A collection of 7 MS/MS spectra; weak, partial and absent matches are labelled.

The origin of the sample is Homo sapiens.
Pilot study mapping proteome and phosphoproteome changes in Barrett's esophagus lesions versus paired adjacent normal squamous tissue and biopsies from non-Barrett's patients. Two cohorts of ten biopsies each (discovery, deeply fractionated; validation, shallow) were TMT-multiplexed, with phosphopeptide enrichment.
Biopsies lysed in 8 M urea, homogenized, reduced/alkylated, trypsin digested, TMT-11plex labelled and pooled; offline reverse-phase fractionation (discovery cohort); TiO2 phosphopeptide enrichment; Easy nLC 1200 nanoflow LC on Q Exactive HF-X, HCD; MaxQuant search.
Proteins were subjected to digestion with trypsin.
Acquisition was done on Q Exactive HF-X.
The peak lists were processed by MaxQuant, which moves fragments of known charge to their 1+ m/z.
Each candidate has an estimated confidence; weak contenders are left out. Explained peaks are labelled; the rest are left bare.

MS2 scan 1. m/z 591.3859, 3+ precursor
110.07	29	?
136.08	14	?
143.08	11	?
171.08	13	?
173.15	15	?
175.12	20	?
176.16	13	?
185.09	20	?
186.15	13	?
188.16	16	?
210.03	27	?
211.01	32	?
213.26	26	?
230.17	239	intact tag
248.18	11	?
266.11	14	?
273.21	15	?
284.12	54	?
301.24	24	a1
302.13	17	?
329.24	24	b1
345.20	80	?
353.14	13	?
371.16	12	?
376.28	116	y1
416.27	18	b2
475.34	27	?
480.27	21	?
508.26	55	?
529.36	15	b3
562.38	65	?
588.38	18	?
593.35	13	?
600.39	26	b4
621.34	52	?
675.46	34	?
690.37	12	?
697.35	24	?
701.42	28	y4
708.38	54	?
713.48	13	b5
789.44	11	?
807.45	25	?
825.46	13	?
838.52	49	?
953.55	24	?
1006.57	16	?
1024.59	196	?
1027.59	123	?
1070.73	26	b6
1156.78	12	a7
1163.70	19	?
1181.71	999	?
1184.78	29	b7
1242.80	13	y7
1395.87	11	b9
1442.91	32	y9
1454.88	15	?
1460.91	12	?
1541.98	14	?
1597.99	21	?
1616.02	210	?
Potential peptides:
1) (tmt)-VSLALK(tmt)NPNK(tmt) at M+1 | 90%
PTMs: a TMT 6/10/11-plex tag on the N-terminus, a TMT 6/10/11-plex tag on K6 and a TMT 6/10/11-plex tag on K10; Chemical formula: C72[13C]12H146N17[15N]3O20

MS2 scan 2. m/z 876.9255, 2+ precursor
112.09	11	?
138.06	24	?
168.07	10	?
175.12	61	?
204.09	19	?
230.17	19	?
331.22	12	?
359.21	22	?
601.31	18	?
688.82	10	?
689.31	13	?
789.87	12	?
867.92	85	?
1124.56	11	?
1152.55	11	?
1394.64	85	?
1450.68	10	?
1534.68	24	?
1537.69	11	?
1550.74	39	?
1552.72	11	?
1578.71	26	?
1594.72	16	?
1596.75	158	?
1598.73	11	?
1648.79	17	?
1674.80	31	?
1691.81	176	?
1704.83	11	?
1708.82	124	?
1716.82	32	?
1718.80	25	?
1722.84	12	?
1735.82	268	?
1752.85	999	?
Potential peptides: no reliable match

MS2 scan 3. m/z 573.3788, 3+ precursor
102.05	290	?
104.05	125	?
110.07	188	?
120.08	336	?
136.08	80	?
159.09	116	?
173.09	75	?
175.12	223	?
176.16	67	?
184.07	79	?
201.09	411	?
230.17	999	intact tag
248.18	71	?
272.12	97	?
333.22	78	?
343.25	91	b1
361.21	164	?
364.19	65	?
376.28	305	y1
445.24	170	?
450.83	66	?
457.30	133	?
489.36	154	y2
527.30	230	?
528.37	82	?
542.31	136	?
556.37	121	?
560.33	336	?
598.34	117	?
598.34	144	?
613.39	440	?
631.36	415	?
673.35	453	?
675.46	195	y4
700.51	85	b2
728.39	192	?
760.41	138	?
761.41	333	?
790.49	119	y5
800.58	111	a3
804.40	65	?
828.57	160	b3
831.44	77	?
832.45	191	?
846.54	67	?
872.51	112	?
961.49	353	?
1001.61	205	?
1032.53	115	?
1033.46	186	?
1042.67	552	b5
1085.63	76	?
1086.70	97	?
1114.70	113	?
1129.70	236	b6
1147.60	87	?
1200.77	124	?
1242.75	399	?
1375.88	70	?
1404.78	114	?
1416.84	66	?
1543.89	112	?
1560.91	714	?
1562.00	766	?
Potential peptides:
1) (tmt)-IK(tmt)QVDSVLK(tmt) at M+1 | 99%
PTMs: a TMT 6/10/11-plex tag on the N-terminus, a TMT 6/10/11-plex tag on K2 and a TMT 6/10/11-plex tag on K9; Chemical formula: C70[13C]12H144N15[15N]3O20

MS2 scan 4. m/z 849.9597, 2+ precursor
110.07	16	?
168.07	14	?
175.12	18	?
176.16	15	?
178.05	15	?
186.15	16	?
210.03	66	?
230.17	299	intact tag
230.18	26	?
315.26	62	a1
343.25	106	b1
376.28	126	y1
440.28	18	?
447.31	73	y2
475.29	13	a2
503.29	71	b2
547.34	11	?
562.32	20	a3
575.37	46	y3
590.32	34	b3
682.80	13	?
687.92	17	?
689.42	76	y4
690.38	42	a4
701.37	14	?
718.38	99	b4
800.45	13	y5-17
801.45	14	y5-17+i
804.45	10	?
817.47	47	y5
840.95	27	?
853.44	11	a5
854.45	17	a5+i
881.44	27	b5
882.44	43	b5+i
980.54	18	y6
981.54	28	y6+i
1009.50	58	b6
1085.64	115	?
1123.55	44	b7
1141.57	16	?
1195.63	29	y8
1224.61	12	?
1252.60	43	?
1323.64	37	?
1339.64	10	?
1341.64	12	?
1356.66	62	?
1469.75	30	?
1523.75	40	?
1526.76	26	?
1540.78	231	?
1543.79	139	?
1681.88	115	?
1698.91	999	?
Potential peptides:
1) (tmt)-LC(cam)SQYQNQAK(tmt) at M+1 | 99%
PTMs: a TMT 6/10/11-plex tag on the N-terminus, carbamidomethylation on C2 and a TMT 6/10/11-plex tag on K10; Chemical formula: C67[13C]8H122N18[15N]2O22S

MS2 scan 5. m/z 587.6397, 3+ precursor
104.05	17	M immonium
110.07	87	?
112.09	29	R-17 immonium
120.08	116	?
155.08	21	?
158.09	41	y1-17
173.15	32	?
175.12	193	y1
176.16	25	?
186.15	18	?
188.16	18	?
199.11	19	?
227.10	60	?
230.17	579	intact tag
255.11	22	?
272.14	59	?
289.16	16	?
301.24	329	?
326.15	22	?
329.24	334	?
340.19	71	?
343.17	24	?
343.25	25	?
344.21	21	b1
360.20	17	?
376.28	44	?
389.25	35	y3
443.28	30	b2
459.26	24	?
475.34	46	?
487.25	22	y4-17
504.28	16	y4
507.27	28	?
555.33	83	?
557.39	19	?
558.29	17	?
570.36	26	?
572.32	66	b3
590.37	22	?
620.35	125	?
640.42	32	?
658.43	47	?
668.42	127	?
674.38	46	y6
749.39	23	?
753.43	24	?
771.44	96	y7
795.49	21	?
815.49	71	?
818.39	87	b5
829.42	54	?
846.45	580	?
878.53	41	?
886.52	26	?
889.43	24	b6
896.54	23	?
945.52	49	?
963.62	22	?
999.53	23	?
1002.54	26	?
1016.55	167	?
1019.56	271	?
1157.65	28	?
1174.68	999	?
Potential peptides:
1) (tmt)-NVEMDATPGIDLTR | 90%
PTMs: a TMT 6/10/11-plex tag on the N-terminus; Chemical formula: C71[13C]4H126N19[15N]O26S

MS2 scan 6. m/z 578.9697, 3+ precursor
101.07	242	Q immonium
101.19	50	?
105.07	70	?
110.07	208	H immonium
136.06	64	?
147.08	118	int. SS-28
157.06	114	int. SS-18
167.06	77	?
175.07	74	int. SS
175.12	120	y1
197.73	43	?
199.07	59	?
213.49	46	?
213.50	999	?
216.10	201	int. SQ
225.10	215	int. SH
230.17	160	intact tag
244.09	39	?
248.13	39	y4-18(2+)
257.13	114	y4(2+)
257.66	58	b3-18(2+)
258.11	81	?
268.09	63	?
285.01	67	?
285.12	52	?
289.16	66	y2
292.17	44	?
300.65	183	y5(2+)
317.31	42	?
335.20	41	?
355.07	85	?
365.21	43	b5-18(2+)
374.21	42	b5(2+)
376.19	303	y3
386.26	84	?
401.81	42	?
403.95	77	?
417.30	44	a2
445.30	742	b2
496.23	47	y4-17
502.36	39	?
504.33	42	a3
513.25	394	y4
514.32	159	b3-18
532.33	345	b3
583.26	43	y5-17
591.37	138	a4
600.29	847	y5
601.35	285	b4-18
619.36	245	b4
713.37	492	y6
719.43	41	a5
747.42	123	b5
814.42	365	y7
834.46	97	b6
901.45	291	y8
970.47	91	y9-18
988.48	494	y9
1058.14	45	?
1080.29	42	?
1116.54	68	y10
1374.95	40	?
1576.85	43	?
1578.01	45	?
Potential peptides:
1) SK(tmt)SSQSSTLSHSNR | 99%
PTMs: a TMT 6/10/11-plex tag on K2; Chemical formula: C66[13C]4H120N23[15N]O27

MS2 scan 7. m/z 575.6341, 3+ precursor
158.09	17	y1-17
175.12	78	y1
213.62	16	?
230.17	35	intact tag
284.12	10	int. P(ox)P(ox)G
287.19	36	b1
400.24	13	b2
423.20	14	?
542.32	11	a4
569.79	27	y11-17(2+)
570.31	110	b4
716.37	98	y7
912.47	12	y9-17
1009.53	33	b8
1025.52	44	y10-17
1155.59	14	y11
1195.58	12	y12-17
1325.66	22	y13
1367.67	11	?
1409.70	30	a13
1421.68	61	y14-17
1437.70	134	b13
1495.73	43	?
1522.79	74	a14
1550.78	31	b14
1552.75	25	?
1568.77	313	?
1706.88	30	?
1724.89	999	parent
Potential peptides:
1) (tmt)-GP(ox)P(ox)GP(ox)P(ox)GRP(ox)GNSGIR | 40%